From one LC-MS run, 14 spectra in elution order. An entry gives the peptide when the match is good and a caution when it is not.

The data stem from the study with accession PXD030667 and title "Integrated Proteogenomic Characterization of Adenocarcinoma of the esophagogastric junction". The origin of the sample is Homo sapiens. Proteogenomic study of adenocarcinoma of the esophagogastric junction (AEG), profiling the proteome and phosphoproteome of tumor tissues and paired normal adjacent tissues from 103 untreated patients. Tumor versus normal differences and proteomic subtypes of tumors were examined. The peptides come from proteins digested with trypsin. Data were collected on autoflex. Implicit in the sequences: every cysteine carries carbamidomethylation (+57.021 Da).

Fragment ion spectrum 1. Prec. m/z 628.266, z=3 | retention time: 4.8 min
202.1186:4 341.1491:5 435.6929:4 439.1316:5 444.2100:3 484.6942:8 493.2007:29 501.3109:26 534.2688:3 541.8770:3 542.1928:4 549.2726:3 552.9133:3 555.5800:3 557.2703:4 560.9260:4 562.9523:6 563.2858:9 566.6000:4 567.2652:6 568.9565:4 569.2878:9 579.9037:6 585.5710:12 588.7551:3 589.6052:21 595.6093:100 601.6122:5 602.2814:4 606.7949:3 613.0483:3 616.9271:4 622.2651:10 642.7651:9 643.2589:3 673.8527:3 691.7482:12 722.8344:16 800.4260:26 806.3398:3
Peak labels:
- 501.3109: y4+
- 800.4260: y7+
- 722.8344: y12++
- 806.3398: y13++
- 439.1316: b3+
- 542.1928: b8++
- 691.7482: b11++
- 673.8527: y12-H3PO4++
- 493.2007: b8-H3PO4++
- 642.7651: b11-H3PO4++
- 595.6093: precursor-H3PO4+++
- 622.2651: precursor-H2O+++
- 557.2703: internal PSDTR
Peptide candidates:
  DRS[Phospho]PHRSS[Phospho]PSDTRPK [0.80]
  DRS[Phospho]PHRS[Phospho]SPSDTRPK [0.05]
From protein: PHD finger protein 6 (PHF6, Q8IWS0) | Neutral mass: 1881.776 Da

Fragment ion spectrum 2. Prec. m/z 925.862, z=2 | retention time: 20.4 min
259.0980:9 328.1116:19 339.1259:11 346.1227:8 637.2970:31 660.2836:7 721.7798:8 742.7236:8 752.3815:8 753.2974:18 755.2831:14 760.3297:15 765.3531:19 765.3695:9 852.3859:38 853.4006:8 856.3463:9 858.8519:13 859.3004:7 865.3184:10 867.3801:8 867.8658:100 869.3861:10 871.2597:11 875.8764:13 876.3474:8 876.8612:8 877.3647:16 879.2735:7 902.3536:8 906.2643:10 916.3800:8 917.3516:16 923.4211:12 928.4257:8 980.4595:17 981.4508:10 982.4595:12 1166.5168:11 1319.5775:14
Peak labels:
- 637.2970: y5+
- 765.3695: y6+
- 852.3859: y7+
- 923.4211: y8+
- 980.4595: y9+
- 1166.5168: y11+
- 753.2974: y14++
- 346.1227: b3+
- 871.2597: b8+
- 328.1116: b3-H2O+
- 876.8612: precursor-H3PO4++
- 917.3516: precursor-NH3++
- 877.3647: precursor-H3PO4++ M+1
Peptide candidates:
  DTEATS[Phospho]GEGASQSNNFR [0.60]
  DTEAT[Phospho]SGEGASQSNNFR [0.30]
From protein: Zinc finger protein 618 (ZNF618, Q5T7W0) | Neutral mass: 1849.709 Da

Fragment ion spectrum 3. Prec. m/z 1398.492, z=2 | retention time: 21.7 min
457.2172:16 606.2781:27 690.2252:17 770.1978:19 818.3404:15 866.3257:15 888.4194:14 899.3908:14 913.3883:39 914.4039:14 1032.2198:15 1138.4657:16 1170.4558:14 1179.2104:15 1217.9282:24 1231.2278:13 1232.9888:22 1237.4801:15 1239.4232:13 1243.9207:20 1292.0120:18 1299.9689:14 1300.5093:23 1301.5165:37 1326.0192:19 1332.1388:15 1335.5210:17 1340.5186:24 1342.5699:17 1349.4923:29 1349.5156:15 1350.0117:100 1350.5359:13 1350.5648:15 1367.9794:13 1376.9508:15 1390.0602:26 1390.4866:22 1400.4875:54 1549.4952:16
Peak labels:
- 606.2781: y6+
- 913.3883: y9+
- 457.2172: b4+
- 1239.4232: b12-NH3+
- 1349.5156: precursor-H3PO4++
Peptide candidates:
  TFAHS[Phospho]SGEQSGSDT[Phospho]DTDSGYGGESEK [0.10]
  TFAHS[Phospho]SGEQSGS[Phospho]DTDTDSGYGGESEK [0.05]
  TFAHSSGEQSGS[Phospho]DT[Phospho]DTDSGYGGESEK [0.05]
  TFAHSS[Phospho]GEQSGSDT[Phospho]DTDSGYGGESEK [0.05]
  something unlisted [0.75]
Neutral mass: 2794.969 Da

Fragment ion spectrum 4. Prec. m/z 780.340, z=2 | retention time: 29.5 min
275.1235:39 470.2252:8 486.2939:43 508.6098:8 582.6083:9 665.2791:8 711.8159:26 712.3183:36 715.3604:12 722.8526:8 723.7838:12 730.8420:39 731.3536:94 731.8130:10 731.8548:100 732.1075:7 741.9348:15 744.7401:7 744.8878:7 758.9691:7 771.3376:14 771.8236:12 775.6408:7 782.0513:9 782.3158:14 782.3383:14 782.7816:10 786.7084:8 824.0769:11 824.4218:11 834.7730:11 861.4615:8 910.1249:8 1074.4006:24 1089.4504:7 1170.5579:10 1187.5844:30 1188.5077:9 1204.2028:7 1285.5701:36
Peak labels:
- 486.2939: y4+
- 1089.4504: y9+
- 1188.5077: y10+
- 1285.5701: y11+
- 711.8159: y12++
- 275.1235: b2+
- 1074.4006: b9+
- 1187.5844: y11-H3PO4+
- 731.3536: precursor-H3PO4++
- 771.3376: precursor-H2O++
- 771.8236: precursor-NH3++
- 712.3183: y12++ M+1
- 731.8548: precursor-H3PO4++ M+1
Peptide candidates:
  HHPVFS[Phospho]SSDPLEK [0.45]
  HHPVFSS[Phospho]SDPLEK [0.30]
  HHPVFSSS[Phospho]DPLEK [0.15]
From protein: Inactive tyrosine-protein kinase PRAG1 (PRAG1, Q86YV5) | Neutral mass: 1558.665 Da

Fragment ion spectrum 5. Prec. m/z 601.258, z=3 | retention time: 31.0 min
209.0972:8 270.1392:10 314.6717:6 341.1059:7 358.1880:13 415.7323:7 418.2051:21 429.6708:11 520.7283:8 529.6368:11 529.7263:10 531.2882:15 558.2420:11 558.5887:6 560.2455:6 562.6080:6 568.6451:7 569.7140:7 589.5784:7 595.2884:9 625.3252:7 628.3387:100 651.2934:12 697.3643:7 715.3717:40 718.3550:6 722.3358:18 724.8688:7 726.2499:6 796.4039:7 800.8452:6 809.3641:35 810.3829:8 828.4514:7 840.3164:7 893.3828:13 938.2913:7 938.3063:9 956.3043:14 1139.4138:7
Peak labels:
- 628.3387: y6+
- 314.6717: y6++
- 715.3717: y7+
- 358.1880: y7++
- 697.3643: y7-H2O+
Peptide candidates:
  Y[Phospho]AVY[Phospho]MVVTSHGVSTK [0.50]
  something unlisted [0.50]
Neutral mass: 1800.752 Da

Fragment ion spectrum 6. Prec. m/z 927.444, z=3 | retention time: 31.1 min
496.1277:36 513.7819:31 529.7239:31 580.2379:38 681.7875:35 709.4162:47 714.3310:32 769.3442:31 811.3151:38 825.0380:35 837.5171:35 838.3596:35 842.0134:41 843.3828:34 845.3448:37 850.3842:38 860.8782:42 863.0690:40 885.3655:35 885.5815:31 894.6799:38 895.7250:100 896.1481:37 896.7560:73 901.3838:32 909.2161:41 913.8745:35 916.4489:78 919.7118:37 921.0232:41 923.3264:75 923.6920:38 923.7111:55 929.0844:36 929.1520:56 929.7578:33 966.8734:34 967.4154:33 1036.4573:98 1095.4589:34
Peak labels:
- 709.4162: y7+
- 837.5171: y8+
- 901.3838: b18++
- 1036.4573: b21++
Peptide candidates:
  AHGCFPEGRS[Phospho]PPGAAASAAAKPPPLSAK [0.35]
  AHGCFPEGRSPPGAAAS[Phospho]AAAKPPPLSAK [0.25]
  something unlisted [0.40]
Neutral mass: 2779.310 Da

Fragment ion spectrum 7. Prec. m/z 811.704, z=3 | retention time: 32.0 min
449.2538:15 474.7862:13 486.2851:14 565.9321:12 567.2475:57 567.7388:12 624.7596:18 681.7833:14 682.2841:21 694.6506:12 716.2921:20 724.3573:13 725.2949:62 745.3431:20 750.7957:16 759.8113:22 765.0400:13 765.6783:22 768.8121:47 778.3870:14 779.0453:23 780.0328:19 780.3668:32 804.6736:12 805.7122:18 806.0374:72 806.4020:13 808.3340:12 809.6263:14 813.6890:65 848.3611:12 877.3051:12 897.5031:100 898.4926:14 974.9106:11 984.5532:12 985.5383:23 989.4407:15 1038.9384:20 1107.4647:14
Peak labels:
- 486.2851: y4+
- 897.5031: y8+
- 449.2538: y8++
- 724.3573: b6+
- 567.2475: b9++
- 624.7596: b10++
- 681.7833: b11++
- 725.2949: b12++
- 768.8121: b13++
- 1038.9384: b18++
- 806.4020: y15-H3PO4++
- 716.2921: b12-H2O++
- 759.8113: b13-H2O++
- 808.3340: b14-H2O++
- 779.0453: precursor-H3PO4+++
- 805.7122: precursor-H2O+++
- 806.0374: precursor-NH3+++
- 682.2841: b11++ M+1
Peptide candidates:
  ISEKEHS[Phospho]LEDNSSPNSLEPLK [0.75]
  IS[Phospho]EKEHSLEDNSSPNSLEPLK [0.10]
From protein: Synaptotagmin-like protein 2 (SYTL2, Q9HCH5) | Neutral mass: 2432.090 Da

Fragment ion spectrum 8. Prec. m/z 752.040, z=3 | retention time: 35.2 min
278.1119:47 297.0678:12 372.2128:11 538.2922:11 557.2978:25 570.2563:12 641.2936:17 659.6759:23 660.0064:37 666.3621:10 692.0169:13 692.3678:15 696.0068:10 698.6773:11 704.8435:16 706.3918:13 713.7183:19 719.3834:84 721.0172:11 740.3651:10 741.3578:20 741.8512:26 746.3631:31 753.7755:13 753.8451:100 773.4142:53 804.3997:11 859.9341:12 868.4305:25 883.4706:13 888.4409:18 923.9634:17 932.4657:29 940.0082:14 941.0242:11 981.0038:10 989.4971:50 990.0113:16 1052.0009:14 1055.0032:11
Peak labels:
- 773.4142: y7+
- 888.4409: y8+
- 557.2978: y10++
- 704.8435: y12++
- 868.4305: y15++
- 932.4657: y16++
- 659.6759: y17+++
- 278.1119: b2+
- 741.3578: b12++
- 883.4706: y16-H3PO4++
- 940.0082: y17-H3PO4++
- 692.3678: b12-H3PO4++
- 719.3834: precursor-H3PO4+++
- 746.3631: precursor-NH3+++
- 660.0064: y17+++ M+1
Peptide candidates:
  YNLQEVVKS[Phospho]PKDPSQLNSK [0.90]
Mods: phosphorylation on S9 | Calculated mass: 2253.1042 Da | From protein: THUMP domain-containing protein 1 (THUMPD1, Q9NXG2) | Neutral mass: 2253.098 Da

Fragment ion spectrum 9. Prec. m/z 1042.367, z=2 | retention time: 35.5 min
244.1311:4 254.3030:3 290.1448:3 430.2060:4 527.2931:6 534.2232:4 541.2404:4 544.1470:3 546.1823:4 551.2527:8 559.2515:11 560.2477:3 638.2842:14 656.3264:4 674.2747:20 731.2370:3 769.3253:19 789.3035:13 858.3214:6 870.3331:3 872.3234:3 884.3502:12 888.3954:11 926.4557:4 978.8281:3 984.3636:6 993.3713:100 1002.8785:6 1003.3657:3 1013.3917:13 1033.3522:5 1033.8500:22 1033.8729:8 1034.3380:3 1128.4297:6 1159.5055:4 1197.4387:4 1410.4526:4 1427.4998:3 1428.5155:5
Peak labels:
- 769.3253: y6+
- 884.3502: y7+
- 1013.3917: y8+
- 1128.4297: y9+
- 551.2527: y10-H3PO4++
- 858.3214: b8-H3PO4+
- 993.3713: precursor-H3PO4++
- 1033.3522: precursor-H2O++
- 1033.8500: precursor-NH3++
Peptide candidates:
  S[Phospho]SDNQWSADEDEGQLS[Phospho]R [0.50]
  SS[Phospho]DNQWSADEDEGQLS[Phospho]R [0.30]
  SSDNQWS[Phospho]ADEDEGQLS[Phospho]R [0.10]
From protein: HIG1 domain family member 1C (HIGD1C, A8MV81) | Neutral mass: 2082.719 Da

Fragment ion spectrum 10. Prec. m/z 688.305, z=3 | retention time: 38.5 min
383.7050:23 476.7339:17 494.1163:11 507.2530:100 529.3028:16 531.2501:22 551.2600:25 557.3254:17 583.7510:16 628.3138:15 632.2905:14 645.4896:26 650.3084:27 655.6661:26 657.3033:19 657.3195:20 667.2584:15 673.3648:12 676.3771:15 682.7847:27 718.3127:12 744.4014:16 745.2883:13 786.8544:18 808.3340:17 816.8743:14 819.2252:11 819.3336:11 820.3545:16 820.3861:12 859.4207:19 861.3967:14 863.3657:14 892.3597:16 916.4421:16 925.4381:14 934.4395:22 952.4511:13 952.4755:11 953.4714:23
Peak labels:
- 673.3648: y6+
- 744.4014: y7+
- 859.4207: y8+
- 916.4421: y9+
- 507.2530: y10++
- 718.3127: y14++
- 628.3138: b5+
- 952.4755: b9-H3PO4+
- 476.7339: b9-H3PO4++
- 655.6661: precursor-H3PO4+++
Peptide candidates:
  GWLRDPSAS[Phospho]PGDAGEQAIR [0.50]
  GWLRDPS[Phospho]ASPGDAGEQAIR [0.40]
From protein: Vinculin (VCL, P18206) | Neutral mass: 2061.893 Da

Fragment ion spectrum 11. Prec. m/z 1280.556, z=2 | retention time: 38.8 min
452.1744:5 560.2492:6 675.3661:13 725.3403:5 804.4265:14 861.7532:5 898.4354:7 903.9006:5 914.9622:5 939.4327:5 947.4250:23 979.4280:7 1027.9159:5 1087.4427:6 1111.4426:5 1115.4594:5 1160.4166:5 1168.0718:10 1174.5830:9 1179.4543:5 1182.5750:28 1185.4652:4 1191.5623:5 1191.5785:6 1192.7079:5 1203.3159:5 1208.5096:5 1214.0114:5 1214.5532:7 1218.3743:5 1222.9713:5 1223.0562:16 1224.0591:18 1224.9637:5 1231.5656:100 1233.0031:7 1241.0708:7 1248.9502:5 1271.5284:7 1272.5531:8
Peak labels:
- 675.3661: y7+
- 804.4265: y8+
- 1214.5532: y12+
- 903.9006: y18-H2O++
- 947.4250: y19-H3PO4++
- 1231.5656: precursor-H3PO4++
- 1271.5284: precursor-H2O++
Peptide candidates:
  VGLSPDS[Phospho]PAGDRNSVGS[Phospho]EGSVGSIR [0.15]
  VGLSPDSPAGDRNS[Phospho]VGS[Phospho]EGSVGSIR [0.15]
  VGLSPDS[Phospho]PAGDRNS[Phospho]VGSEGSVGSIR [0.10]
  something unlisted [0.60]
Neutral mass: 2559.097 Da

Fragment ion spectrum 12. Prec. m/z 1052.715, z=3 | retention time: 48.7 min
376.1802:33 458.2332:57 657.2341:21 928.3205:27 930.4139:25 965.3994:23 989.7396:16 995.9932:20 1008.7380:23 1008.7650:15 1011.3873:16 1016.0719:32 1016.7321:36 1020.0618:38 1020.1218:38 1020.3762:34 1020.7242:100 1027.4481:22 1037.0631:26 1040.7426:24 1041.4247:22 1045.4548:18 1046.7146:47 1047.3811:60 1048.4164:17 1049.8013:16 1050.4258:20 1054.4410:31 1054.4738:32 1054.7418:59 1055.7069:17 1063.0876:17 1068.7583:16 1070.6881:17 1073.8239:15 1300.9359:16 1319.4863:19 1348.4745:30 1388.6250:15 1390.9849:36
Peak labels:
- 458.2332: y4+
- 930.4139: y8+
- 1390.9849: y24++
- 376.1802: b3+
- 1020.0618: precursor-H3PO4+++
- 1046.7146: precursor-H2O+++
Peptide candidates:
  DFLSGPDYDHVTGS[Phospho]DS[Phospho]EDEDEEVGEPR [0.15]
  DFLSGPDYDHVT[Phospho]GSDS[Phospho]EDEDEEVGEPR [0.10]
  DFLS[Phospho]GPDYDHVTGSDS[Phospho]EDEDEEVGEPR [0.10]
  DFLSGPDY[Phospho]DHVTGSDS[Phospho]EDEDEEVGEPR [0.05]
  something unlisted [0.60]
Neutral mass: 3155.123 Da

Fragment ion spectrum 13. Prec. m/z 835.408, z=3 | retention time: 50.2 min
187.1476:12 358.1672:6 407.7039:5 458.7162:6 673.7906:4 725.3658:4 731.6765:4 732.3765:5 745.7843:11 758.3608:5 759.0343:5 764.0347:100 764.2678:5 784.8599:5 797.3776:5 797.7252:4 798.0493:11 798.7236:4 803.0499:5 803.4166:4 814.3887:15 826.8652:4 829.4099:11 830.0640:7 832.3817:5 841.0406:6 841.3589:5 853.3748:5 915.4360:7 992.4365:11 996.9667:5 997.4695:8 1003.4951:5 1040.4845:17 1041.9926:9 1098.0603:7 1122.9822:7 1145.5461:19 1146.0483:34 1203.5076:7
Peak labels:
- 996.9667: y17++
- 1040.4845: y18++
- 1145.5461: y20++
- 764.0347: y20+++
- 797.7252: y21+++
- 1041.9926: b19-NH3++
- 187.1476: a2+
- 829.4099: precursor-H2O+++
- 997.4695: y17++ M+1
- 1146.0483: y20++ M+1
Peptide candidates:
  ITPLSLQTQGSS[Phospho]HETLNIVEEK [0.20]
  ITPLSLQTQGSSHET[Phospho]LNIVEEK [0.20]
  ITPLSLQTQGS[Phospho]SHETLNIVEEK [0.15]
  ITPLSLQT[Phospho]QGSSHETLNIVEEK [0.05]
  something unlisted [0.40]
Neutral mass: 2503.202 Da

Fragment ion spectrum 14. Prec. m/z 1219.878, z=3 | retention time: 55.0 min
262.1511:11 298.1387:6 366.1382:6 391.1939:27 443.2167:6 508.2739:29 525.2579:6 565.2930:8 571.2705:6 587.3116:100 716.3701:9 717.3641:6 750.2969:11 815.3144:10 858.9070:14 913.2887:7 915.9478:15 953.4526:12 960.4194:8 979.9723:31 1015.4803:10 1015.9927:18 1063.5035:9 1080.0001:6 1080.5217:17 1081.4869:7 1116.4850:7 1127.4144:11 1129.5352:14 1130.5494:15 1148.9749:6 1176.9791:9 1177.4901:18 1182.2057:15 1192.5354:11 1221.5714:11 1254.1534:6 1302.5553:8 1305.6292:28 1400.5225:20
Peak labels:
- 262.1511: y2+
- 391.1939: y3+
- 587.3116: y5+
- 716.3701: y6+
- 960.4194: y8+
- 1127.4144: y9+
- 1400.5225: y12+
- 750.2969: y13++
- 1176.9791: y21++
- 298.1387: b3+
- 508.2739: b5+
- 565.2930: b6+
- 1063.5035: b11+
- 1192.5354: b12+
- 1305.6292: b13+
- 1116.4850: y10-H3PO4+
- 1302.5553: y12-H3PO4+
- 1177.4901: y21++ M+1
Peptide candidates:
  APEPLGPADQSELGPEQLEAEVGESS[Phospho]DEEPVESR [0.80]
  APEPLGPADQSELGPEQLEAEVGES[Phospho]SDEEPVESR [0.10]
From protein: Caveolae-associated protein 3 (CAVIN3, Q969G5) | Neutral mass: 3656.612 Da